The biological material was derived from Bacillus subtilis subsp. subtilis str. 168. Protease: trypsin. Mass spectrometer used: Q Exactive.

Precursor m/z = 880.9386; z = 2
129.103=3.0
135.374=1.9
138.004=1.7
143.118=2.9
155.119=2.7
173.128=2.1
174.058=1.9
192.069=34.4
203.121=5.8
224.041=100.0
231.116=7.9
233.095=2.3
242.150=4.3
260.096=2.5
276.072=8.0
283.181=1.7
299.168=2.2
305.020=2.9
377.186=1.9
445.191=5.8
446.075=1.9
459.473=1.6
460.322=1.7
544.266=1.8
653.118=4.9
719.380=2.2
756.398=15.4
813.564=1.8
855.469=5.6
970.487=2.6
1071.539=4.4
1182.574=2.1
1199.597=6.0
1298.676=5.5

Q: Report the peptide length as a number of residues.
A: 15 residues.

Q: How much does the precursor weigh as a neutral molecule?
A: Neutral mass: 1759.863 Da; formula: (m/z − 1.00728) × 2.

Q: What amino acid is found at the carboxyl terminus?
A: That is arginine (R).

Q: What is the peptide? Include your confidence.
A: VMMTVQTDVPQDQIR
Chance of being right: 99%
Competing matches: n/a

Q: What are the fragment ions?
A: 756.398 -> y6; 231.116 -> b2; 1199.597 -> y10; 203.121 -> a2; 445.191 -> b4-18; 855.469 -> y7; 1298.676 -> y11; 1071.539 -> y9; 970.487 -> y8; 1182.574 -> y10-17; 544.266 -> b5-18

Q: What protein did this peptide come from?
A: Chorismate mutase AroH (aroH, P19080), residues 91 to 105.